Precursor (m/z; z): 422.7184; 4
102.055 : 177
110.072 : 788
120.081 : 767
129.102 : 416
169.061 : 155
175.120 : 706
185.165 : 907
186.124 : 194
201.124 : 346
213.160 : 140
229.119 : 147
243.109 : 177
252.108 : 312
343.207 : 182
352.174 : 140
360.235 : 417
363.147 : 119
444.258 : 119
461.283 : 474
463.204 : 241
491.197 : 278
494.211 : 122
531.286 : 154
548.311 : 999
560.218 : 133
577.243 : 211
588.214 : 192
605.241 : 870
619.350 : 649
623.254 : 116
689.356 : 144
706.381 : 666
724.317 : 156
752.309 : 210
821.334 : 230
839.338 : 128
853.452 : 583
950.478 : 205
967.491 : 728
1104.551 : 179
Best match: IVEGGQHNFSASTGKR
Conf.: almost certain
Chemical formula: C71H114N24O24; Calculated monoisotopic mass: 1686.8438 Da; Intensity explained: 74%; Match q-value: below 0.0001; From protein: Trehalose import ATP-binding protein SugC (Cgl2463, Q8NMV1); Organism: Corynebacterium glutamicum; Measured neutral mass: 1686.844 Da; Order not fixed by the main ion series: I1-V2, E3-Q6, G14-K15
Identified fragments: 548.311 y5, 185.165 a2, 110.072 imm. H, 120.081 imm. F, 967.491 y9, 175.120 y1, 706.381 y7, 619.350 y6, 853.452 y8, 461.283 y4, 360.235 y3, 201.124 int VE-CO, 252.108 int HN, 950.478 y9-NH3, 186.124 int GK, 343.207 y3-NH3, 1104.551 y10, 102.055 imm. E, 243.109 int GGQ, 531.286 y5-NH3, 229.119 int VE, 689.356 y7-NH3, 213.160 b2, 352.174 b7-H2O(2+), 444.258 y4-NH3

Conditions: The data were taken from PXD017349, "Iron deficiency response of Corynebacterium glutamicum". Sampled organism(s): Corynebacterium glutamicum ATCC 13032. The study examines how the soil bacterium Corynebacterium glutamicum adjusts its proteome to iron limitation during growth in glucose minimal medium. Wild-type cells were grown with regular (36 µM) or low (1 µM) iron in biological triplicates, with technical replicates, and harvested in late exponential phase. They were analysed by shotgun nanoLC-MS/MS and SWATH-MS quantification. The sample: strain: ATCC 13032; genotype: wild type; material: cells; medium: glucose minimal medium; time: late exponential phase; treatment: regular iron; dose: 36 µM iron. Proteins were proteolysed with trypsin. Spectra were acquired on TripleTOF 6600.